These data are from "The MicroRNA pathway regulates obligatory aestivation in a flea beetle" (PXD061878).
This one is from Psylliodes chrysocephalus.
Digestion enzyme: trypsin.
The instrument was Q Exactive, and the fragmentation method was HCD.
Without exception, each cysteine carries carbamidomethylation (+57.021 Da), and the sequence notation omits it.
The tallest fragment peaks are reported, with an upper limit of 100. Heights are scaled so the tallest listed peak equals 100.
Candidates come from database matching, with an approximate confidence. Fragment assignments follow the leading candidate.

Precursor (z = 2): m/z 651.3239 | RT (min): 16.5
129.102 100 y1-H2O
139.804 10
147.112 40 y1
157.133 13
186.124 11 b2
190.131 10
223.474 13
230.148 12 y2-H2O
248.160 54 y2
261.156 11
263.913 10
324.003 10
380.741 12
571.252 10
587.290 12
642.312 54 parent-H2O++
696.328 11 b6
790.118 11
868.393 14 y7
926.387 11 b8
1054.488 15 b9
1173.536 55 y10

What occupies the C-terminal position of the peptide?
Lysine [K].

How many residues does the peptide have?
Peptide length = 11 residues.

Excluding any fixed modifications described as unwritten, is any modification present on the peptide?
No modification to report.

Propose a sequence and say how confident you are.
KGTFFDDDKTK
Conf.: 99%

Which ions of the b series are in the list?
b2, b6, b8 and b9.

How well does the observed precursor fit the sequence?
Theory gives m/z 651.3222; the error is then +2.5 ppm.

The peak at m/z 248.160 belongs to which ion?
At m/z 248.160: y2, corresponding to the last 2 residues (TK), charge 1+.